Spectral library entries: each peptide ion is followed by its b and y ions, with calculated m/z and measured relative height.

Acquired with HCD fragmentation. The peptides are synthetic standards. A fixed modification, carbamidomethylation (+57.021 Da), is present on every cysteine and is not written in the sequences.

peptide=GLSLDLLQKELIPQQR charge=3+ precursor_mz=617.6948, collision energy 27
171.113	9% (b2)
175.119	1% (y1)
258.145	5% (b3)
264.648	24% (y4^2)
303.178	1% (y2)
321.190	2% (y5^2)
371.229	1% (b4)
431.236	2% (y3)
484.792	4% (b9^2)
486.256	1% (b5)
506.301	2% (y8^2)
528.289	100% (y4)
549.314	11% (b10^2)
570.330	1% (y9^2)
599.340	2% (b6)
605.856	5% (b11^2)
626.872	3% (y10^2)
641.373	16% (y5)
662.398	1% (b12^2)
683.414	4% (y11^2)
712.424	2% (b7)
740.928	13% (y12^2)
754.457	6% (y6)
797.470	7% (y13^2)
840.483	3% (b8)
840.986	40% (y14^2)
883.500	3% (y7)
968.578	1% (b9)
1011.595	2% (y8)
1097.620	11% (b10)
1139.653	1% (y9)
1210.704	14% (b11)
1252.737	1% (y10)
1323.788	3% (b12)

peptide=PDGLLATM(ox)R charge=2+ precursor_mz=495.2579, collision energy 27
175.119	10% (y1)
213.087	45% (b2)
270.108	35% (b3)
322.154	5% (y2)
383.193	43% (b4)
423.202	19% (y3)
494.239	78% (y4)
496.277	18% (b5)
567.314	15% (b6)
607.323	100% (y5)
720.407	10% (y6)
777.429	61% (y7)
892.456	52% (y8)

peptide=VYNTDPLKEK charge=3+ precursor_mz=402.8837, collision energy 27
147.113	10% (y1)
263.139	15% (b2)
276.155	12% (y2)
307.697	40% (y5^2)
365.211	3% (y6^2)
377.182	3% (b3)
404.250	17% (y3)
415.735	11% (y7^2)
472.756	47% (y8^2)
478.230	3% (b4)
517.334	11% (y4)
554.288	46% (y9^2)
593.257	2% (b5)
614.387	100% (y5)
729.414	31% (y6)
830.462	32% (y7)
944.505	9% (y8)

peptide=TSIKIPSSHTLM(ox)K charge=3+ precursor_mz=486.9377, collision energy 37
147.113	37% (y1)
189.087	62% (b2)
294.148	37% (y2)
302.171	7% (b3)
323.173	17% (y5^2)
366.689	8% (y6^2)
407.232	17% (y3)
410.205	9% (y7^2)
430.266	13% (b4)
458.731	100% (y8^2)
476.267	11% (b9^2)
508.280	36% (y4)
515.273	15% (y9^2)
526.790	12% (b10^2)
543.350	43% (b5)
579.321	9% (y10^2)
645.339	17% (y5)
732.371	14% (y6)
814.467	6% (b8)
819.403	23% (y7)
916.456	81% (y8)
1029.540	8% (y9)

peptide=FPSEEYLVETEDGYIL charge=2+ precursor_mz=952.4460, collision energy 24
245.186	88% (y2)
753.309	22% (b6)
866.393	29% (b7)
939.431	19% (y8)
965.461	100% (b8)
1094.504	37% (b9)
1195.552	19% (b10)
1496.643	69% (b13)
1659.706	47% (b14)